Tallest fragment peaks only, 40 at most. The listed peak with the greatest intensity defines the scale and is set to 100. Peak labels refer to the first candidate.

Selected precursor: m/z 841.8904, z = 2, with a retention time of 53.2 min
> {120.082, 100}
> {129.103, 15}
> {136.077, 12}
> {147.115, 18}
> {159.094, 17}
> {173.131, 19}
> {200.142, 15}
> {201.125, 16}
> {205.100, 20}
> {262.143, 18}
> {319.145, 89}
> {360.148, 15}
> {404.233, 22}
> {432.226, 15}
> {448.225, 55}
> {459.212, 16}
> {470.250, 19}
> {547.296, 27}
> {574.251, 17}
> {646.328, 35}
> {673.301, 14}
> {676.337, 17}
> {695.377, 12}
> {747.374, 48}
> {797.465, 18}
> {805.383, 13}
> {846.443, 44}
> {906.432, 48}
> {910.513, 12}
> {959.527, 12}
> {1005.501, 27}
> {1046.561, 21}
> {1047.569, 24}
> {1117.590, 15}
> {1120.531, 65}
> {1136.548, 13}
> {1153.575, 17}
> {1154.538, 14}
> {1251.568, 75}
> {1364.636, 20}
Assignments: 147.12 y1+ | 262.14 y2+ | 448.23 y3+ | 547.30 y4+ | 676.34 y5+ | 805.38 y6+ | 906.43 y7+ | 1005.50 y8+ | 1120.53 y9+ | 1251.57 y10+ | 205.10 b2+ | 319.15 b3+ | 432.23 b4+ | 129.10 y1-H2O+ | 404.23 a4+ | 173.13 int(VT-CO) | 201.13 int(VT) | 459.21 int(VTEE) | 120.08 imm. F | 159.09 imm. W
ID: FGNLMDVTEEVWDK, near certain
Modified residues: none | Formula: C75H111N17O25S | Monoisotopic mass: 1681.7658 Da | Backbone bonds with an ion: 12 of 13 | Protein: Dehydrogenase/reductase SDR family member 4 (Dhrs4, Q99LB2) | Location: 124-137 | Protein's organism: Mus musculus | Measured neutral mass: 1681.766 Da | Specificity: one end was not made by the enzyme

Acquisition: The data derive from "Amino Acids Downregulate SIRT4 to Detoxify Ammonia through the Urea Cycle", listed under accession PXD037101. Taxon: Mus musculus. Protease used: trypsin. For these measurements the instrument was Orbitrap Fusion Lumos and fragmentation was done by HCD.